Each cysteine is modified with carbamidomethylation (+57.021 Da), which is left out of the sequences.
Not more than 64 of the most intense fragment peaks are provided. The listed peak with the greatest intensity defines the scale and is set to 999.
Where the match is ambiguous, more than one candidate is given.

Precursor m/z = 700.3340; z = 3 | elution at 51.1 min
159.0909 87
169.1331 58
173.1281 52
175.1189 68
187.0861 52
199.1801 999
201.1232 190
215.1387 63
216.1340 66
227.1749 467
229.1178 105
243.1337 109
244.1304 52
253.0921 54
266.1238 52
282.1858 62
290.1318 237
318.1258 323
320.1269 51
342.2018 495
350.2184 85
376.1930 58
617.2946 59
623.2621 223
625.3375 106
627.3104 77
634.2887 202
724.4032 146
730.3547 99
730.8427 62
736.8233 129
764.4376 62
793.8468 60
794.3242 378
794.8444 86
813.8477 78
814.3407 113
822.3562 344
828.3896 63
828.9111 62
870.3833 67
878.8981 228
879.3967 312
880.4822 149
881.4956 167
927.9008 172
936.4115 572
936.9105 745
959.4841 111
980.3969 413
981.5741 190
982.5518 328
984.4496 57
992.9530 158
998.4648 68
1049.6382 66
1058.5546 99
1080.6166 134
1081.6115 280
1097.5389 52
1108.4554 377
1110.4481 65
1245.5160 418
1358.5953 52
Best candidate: ILDLGNNIHQWCGSNSNR at M+1, probability 0.90
Mods: only the fixed ones; Molecular formula: C87H136N30O29S; Calculated monoisotopic mass: 2096.9810 Da; Explained intensity: 65%; Backbone bonds with an ion: 14 of 17; Protein: Gelsolin (GSN, P06396); Location: 217-234; Species: Homo sapiens; Measured neutral mass: 2097.980 Da (M+1 peak); Stretches of unproven order: G13-N15, S16-N17
Ion assignments:
159.0909 87 immonium W
169.1331 58 ?
173.1281 52 ?
175.1189 68 y1
187.0861 52 ?
199.1801 999 a2
201.1232 190 internal LD-CO
215.1387 63 ?
216.1340 66 ?
227.1749 467 b2
229.1178 105 internal LD
243.1337 109 ?
244.1304 52 ?
253.0921 54 ?
266.1238 52 internal HQ
282.1858 62 ?
290.1318 237 ?
318.1258 323 ?
320.1269 51 ?
342.2018 495 b3
350.2184 85 ?
376.1930 58 y3
617.2946 59 ?
623.2621 223 y10(2+)
625.3375 106 ?
627.3104 77 ?
634.2887 202 y6
724.4032 146 ?
730.3547 99 ?
730.8427 62 ?
736.8233 129 y12(2+)
764.4376 62 ?
793.8468 60 y13(2+)
794.3242 378 y7
794.8444 86 ?
813.8477 78 y14-NH3(2+)
814.3407 113 ?
822.3562 344 y14(2+)
828.3896 63 ?
828.9111 62 ?
870.3833 67 y15-NH3(2+)
878.8981 228 y15(2+)
879.3967 312 y15(2+) isotope
880.4822 149 ?
881.4956 167 ?
927.9008 172 y16-NH3(2+)
936.4115 572 y16(2+)
936.9105 745 y16(2+) isotope
959.4841 111 ?
980.3969 413 y8
981.5741 190 ?
982.5518 328 ?
984.4496 57 ?
992.9530 158 y17(2+)
998.4648 68 ?
1049.6382 66 ?
1058.5546 99 ?
1080.6166 134 ?
1081.6115 280 ?
1097.5389 52 ?
1108.4554 377 y9
1110.4481 65 ?
1245.5160 418 y10
1358.5953 52 y11

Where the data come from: Derived from Homo sapiens. Sample conditions: strain: HCA2-hTert; material: primary fibroblasts; genotype: ATG5 knockout; treatment: heavy SILAC labeling (13C6 Arg, 13C6 Lys); time: 4 days of labeling; medium: SILAC MEM with 15% dialyzed FBS; setting: confluent quiescent culture; fraction: 6. Fragment ions were generated by HCD.